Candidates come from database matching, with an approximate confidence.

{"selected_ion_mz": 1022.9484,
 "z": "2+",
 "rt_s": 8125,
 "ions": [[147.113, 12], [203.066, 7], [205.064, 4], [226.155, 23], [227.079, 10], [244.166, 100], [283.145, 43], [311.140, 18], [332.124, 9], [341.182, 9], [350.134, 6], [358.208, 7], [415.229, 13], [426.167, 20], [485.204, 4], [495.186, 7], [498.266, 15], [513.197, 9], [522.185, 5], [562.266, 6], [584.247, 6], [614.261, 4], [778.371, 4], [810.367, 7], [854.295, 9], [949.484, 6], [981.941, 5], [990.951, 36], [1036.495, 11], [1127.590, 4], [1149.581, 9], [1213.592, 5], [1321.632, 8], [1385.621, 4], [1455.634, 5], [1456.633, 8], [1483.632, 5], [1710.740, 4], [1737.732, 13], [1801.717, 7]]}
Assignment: YFDSFGDLSSASAIM[Oxidation]GNPK, carrying a sodium ion in place of a proton (+21.982 Da) at an undetermined site, probable, 90%
Precursor neutral mass: 2043.882 Da
Peak identities: {"147.113": "y1", "203.066": "int. DS", "205.064": "int. M[Oxidation]G", "226.155": "y2-H2O", "244.166": "y2", "283.145": "a2", "311.140": "b2", "332.124": "int. FDS-H2O", "341.182": "y3-NH3", "350.134": "int. FDS", "358.208": "y3", "415.229": "y4", "426.167": "b3", "485.204": "a4", "495.186": "b4-H2O", "498.266": "y5-CH4SO", "513.197": "b4", "562.266": "y5", "778.371": "y16-CH4SO^2+", "810.367": "y16^2+", "854.295": "b7", "990.951": "prec-CH4SO^2+", "1321.632": "y14-CH4SO", "1385.621": "y14", "1455.634": "a14", "1456.633": "a14 isotope", "1483.632": "b14", "1737.732": "b17-CH4SO", "1801.717": "b17"}

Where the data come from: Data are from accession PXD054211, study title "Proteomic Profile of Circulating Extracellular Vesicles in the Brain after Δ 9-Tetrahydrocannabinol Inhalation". In terms of species, the sample is from Rattus norvegicus. The sample: strain: Wistar; material: cerebrospinal fluid extracellular vesicles; extract: size-exclusion EV isolation, RIPA lysis, tryptic digest. The protease here was trypsin. Instrument = Q Exactive HF-X.